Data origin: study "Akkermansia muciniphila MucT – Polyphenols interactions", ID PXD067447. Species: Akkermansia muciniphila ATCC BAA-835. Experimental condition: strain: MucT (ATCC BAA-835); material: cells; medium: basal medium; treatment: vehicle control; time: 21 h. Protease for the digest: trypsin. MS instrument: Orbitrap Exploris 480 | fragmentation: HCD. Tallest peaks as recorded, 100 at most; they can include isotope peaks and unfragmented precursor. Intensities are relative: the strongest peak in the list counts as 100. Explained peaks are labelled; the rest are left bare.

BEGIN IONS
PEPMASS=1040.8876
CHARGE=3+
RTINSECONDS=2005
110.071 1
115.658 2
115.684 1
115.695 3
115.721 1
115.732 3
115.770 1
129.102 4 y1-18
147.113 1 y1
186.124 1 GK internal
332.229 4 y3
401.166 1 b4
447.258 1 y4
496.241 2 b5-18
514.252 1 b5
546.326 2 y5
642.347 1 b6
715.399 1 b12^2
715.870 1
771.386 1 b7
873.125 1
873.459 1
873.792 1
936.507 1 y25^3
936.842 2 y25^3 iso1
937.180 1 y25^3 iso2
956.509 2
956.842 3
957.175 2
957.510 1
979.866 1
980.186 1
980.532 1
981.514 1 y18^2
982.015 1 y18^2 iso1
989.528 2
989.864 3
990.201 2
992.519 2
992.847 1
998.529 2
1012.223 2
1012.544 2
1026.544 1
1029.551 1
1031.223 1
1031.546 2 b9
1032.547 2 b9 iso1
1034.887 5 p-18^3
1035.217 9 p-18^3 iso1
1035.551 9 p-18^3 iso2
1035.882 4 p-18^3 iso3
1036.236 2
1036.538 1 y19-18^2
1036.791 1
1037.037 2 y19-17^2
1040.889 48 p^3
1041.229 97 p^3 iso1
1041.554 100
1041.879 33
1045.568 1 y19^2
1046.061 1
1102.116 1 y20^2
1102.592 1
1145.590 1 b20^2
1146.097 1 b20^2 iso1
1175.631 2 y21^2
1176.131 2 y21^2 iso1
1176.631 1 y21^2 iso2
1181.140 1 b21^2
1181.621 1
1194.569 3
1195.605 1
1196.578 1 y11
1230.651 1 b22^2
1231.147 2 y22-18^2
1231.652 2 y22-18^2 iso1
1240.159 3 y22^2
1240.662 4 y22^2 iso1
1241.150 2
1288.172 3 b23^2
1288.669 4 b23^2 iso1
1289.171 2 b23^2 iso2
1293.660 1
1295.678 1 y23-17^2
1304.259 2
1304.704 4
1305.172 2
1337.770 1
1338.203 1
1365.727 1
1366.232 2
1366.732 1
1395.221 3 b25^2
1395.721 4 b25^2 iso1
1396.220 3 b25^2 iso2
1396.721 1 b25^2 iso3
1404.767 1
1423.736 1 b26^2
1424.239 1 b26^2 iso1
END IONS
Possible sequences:
1. SPESLKEFLKNRPSPLTYAMAVDVDGKK (near certain, 98%)
Theoretical neutral mass: 3119.6325 Da
Precursor mass error: +2.7 ppm
Matched intensity: 55%
Source protein: Redoxin domain protein (Amuc_0260, B2UMF4)
Position in protein: 113-140
Taxon: Akkermansia muciniphila
Order not fixed by the main ion series: S1-E3, N11-R12, P13-T17, Y18-M20